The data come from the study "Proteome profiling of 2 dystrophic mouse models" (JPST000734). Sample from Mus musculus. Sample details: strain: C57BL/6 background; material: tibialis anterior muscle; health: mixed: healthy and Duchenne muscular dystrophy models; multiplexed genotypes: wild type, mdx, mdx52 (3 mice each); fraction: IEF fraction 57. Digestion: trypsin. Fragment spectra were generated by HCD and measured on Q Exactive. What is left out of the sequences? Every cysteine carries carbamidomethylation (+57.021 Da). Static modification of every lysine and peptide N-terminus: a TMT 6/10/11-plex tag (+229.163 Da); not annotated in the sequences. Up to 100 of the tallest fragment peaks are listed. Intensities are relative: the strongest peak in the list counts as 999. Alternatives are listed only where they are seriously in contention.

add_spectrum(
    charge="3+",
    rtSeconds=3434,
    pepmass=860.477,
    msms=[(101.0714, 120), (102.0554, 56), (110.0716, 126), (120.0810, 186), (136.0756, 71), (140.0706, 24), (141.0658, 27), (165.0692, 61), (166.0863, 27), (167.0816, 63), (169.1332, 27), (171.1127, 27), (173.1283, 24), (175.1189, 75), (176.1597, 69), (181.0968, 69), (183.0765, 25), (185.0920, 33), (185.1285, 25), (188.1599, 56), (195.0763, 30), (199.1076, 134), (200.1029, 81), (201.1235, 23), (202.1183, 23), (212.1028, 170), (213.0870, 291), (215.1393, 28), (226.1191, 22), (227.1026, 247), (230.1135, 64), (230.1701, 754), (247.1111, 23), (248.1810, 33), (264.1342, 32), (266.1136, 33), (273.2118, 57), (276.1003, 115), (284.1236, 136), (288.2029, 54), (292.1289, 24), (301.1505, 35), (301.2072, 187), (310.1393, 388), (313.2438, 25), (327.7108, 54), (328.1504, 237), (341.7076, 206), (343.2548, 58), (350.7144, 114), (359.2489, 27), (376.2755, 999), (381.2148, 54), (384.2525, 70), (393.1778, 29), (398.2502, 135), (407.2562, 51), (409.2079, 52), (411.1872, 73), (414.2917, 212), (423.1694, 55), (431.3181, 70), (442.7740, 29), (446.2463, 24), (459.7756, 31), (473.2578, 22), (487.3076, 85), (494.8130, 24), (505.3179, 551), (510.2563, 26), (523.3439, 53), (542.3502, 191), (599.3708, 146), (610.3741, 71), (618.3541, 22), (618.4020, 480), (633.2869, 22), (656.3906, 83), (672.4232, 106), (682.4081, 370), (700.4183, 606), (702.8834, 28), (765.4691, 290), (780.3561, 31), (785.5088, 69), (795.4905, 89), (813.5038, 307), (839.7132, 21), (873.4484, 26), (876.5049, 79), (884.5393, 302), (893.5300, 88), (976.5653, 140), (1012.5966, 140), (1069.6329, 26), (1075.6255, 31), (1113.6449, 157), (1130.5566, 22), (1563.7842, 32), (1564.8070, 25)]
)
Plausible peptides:
* ALQGTIAQTPETVM[+15.9949]QFLEK (confidence 99%)
Mods: oxidation on M14 | Chemical formula: C109[13C]8H193N25[15N]2O35S | Calculated mass: 2578.4082 Da | Matched intensity: 74% | Backbone bonds with an ion: 14 of 18 | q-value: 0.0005 | Source protein: Mitochondrial intermediate peptidase (Mipep, A6H611) | Protein positions: 303-321 | Precursor neutral mass: 2578.409 Da | Order not fixed by the main ion series: P10-M14
What each peak is: y1 = 376.2755; cleaved tag = 230.1701; b5 = 700.4183; y2 = 505.3179; y3 = 618.4020; int TPE-H2O = 310.1393; b5-H2O = 682.4081; b6 = 813.5038; b7 = 884.5393; y4 = 765.4691; int PE = 227.1026; int TPE = 328.1504; b2 = 414.2917; b3 = 542.3502; b1 = 301.2072; Imm-F = 120.0810; int QT-H2O = 212.1028; b9 = 1113.6449; b4 = 599.3708; b8 = 1012.5966; y6-CH4SO = 976.5653; int TP = 199.1076; Imm-Q = 101.0714; int M[+15.9949]Q = 276.1003; a5 = 672.4232; b6-H2O = 795.4905; y5 = 893.5300; y2-H2O = 487.3076; int AQ = 200.1029; y5-NH3 = 876.5049; a6 = 785.5088; int TP-H2O = 181.0968; int QT = 230.1135; a1 = 273.2118; Imm-E = 102.0554; int M[+15.9949]QF = 423.1694; int AQT = 301.1505; int TI = 215.1393; y1-NH3 = 359.2489; int TP-CO = 171.1127; int IA = 185.1285; int TV-CO = 173.1283; int TV = 201.1235; int QT-CO = 202.1183; int VM[+15.9949] = 247.1111